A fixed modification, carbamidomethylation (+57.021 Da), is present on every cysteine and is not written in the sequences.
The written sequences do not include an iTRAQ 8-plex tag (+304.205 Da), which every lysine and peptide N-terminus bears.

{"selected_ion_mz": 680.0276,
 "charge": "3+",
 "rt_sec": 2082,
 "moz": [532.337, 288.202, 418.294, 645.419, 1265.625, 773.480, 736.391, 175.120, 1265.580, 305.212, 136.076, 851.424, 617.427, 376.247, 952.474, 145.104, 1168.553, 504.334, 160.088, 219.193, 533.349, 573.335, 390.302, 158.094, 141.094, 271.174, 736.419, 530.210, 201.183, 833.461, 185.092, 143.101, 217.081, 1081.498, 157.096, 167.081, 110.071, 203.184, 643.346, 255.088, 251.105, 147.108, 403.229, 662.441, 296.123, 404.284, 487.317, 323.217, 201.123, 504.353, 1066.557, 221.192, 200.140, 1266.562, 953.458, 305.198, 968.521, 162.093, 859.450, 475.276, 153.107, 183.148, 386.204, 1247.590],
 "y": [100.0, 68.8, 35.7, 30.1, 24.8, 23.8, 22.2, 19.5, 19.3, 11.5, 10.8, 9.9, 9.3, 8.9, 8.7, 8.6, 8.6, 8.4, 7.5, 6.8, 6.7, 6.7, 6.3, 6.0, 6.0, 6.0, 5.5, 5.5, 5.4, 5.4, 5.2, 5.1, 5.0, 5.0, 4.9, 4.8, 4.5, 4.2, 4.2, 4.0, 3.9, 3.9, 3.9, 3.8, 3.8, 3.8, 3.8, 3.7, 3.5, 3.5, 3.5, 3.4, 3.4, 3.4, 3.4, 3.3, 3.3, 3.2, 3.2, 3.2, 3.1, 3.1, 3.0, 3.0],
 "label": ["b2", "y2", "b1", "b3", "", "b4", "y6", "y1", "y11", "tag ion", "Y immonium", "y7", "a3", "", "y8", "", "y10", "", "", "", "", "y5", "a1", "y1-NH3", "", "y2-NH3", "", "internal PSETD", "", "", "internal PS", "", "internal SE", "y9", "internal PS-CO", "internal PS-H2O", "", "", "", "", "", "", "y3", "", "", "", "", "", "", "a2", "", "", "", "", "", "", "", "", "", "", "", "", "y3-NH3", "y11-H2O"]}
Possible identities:
1) LNIQPSETDYAVDIR, 99%
Mods: only the fixed ones
Chemical formula: C82[13C]7H144N23[15N]O30
Monoisotopic mass: 2037.0685 Da
Precursor mass error: -3.7 ppm
Share of listed intensity explained: 71%
Cleavages seen: 13 of 14
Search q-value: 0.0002
Organism: Mus musculus
Residues whose order the peaks leave open: A11-V12

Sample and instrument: Organism of origin: Mus musculus. Sample details: material: cultured fibroblast cells; time: 24 h treatment; medium: DMEM with 10% fetal bovine serum; mixed in run: normal NIH-3T3 and Ras-transformed NIH-3T3 cells treated with vehicle (DMSO), geldanamycin, PU-H71 or pochoxime A. Digestion: trypsin. The peptides were measured on TripleTOF 5600.